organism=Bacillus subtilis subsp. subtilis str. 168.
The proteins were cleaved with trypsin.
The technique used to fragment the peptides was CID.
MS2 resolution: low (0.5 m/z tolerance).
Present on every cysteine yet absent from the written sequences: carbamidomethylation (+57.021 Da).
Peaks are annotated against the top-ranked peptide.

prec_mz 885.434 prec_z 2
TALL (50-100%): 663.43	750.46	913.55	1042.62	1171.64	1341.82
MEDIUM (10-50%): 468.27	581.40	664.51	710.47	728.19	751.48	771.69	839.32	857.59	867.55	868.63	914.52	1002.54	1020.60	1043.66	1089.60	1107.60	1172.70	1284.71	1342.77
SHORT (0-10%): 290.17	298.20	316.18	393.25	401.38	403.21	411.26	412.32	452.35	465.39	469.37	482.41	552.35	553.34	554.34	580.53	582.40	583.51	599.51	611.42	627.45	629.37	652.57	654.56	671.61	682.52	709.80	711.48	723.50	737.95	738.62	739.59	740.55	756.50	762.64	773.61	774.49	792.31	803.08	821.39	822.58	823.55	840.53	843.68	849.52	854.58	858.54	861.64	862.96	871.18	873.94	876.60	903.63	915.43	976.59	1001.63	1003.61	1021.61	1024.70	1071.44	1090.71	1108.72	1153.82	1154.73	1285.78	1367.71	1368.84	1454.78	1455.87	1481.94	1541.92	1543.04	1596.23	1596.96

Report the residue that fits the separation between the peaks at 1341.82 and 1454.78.
The separation is 112.96, consistent with leucine or isoleucine (L/I) at residue mass 113.08.

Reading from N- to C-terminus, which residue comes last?
The residue is arginine (R).

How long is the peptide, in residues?
The peptide is 15 residues long.

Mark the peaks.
[(290.17, "y2"), (298.20, "b3-H2O"), (316.18, "b3"), (401.38, "a4"), (411.26, "b4-H2O"), (468.27, "b5-H2O"), (581.40, "b6-H2O"), (582.40, "b6-H2O iso1"), (599.51, "b6"), (663.43, "y5"), (664.51, "y5 iso1"), (710.47, "b7-H2O"), (711.48, "b7-H2O iso1"), (728.19, "y12++"), (750.46, "y6"), (751.48, "y6 iso1"), (771.69, "y13++"), (857.59, "b8"), (858.54, "b8 iso1"), (913.55, "y7"), (914.52, "y7 iso1"), (1002.54, "b9-H2O"), (1003.61, "b9-H2O iso1"), (1020.60, "b9"), (1021.61, "b9 iso1"), (1042.62, "y8"), (1043.66, "y8 iso1"), (1089.60, "b10-H2O"), (1090.71, "b10-H2O iso1"), (1107.60, "b10"), (1108.72, "b10 iso1"), (1171.64, "y9"), (1172.70, "y9 iso1"), (1284.71, "y10"), (1285.78, "y10 iso1"), (1341.82, "y11"), (1342.77, "y11 iso1"), (1367.71, "b12"), (1368.84, "b12 iso1"), (1454.78, "y12"), (1541.92, "y13"), (1543.04, "y13 iso1")]

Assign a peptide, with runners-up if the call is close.
EVSIGLEEYSPYLDR 0.99